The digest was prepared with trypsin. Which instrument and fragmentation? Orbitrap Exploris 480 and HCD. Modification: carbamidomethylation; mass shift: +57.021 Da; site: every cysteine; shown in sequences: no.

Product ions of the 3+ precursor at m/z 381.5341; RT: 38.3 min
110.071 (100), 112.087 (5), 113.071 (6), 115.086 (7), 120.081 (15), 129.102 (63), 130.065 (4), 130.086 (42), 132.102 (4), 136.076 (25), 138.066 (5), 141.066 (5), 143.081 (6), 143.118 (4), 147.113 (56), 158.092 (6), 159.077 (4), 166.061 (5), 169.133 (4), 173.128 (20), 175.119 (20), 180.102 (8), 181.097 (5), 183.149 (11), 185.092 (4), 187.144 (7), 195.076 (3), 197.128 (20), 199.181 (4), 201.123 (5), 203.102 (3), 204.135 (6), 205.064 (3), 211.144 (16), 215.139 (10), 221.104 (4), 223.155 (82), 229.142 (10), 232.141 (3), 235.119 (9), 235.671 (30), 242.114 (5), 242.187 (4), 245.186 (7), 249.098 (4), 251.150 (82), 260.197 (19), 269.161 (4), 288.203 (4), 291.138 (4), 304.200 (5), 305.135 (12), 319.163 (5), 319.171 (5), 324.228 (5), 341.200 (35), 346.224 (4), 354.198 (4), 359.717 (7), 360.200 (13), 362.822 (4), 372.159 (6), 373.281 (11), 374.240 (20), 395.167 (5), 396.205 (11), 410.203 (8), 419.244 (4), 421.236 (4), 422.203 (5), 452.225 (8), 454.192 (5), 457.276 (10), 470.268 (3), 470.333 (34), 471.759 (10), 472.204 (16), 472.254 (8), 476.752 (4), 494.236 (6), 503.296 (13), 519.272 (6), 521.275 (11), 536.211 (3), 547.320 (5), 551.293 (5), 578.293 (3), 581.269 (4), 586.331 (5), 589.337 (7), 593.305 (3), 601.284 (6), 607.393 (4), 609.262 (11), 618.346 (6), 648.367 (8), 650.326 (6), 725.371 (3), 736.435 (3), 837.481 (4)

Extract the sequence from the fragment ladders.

Converting the precursor at m/z 381.5341 (3+) to neutral mass gives 1141.580 Da.

y series, reading in from the C-terminus, initial value water plus a proton (19.018):
y1 147.113: +128.095 = K
y2 260.197: +113.084 = L/I
y3 373.281: +113.084 = L/I
y4 470.333: +97.052 = P
y5 607.393: +137.060 = H
y6 736.435: +129.042 = E
y7 837.481: +101.046 = T
Delta mass, final y ion to intact peptide (MH+): 305.11 = a gap that this step does not resolve

That gives [gap 305.11]TEHPLLK; these steps do not settle the rest. Read L as L or I.

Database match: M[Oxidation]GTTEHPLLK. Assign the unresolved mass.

M[Oxidation]GT accounts for the 305.11 gap (calc. 305.105).
The whole peptide comes to 1141.580 Da, against 1141.580 measured.

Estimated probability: 0.99
Labelled peaks: 147.113 is y1; 260.197 is y2; 373.281 is y3; 187.144 is y3++; 470.333 is y4; 235.671 is y4++; 607.393 is y5; 304.200 is y5++; 736.435 is y6; 837.481 is y7; 419.244 is y7++; 205.064 is b2; 129.102 is y1-H2O; 130.086 is y1-NH3; 242.187 is y2-H2O; 359.717 is y6-H2O++; 141.066 is b2-CH4SO; 242.114 is b3-CH4SO; 472.204 is b5-CH4SO; 609.262 is b6-CH4SO; 360.200 is precursor-CH4SO+++; 324.228 is PLL internal; 110.071 is imm H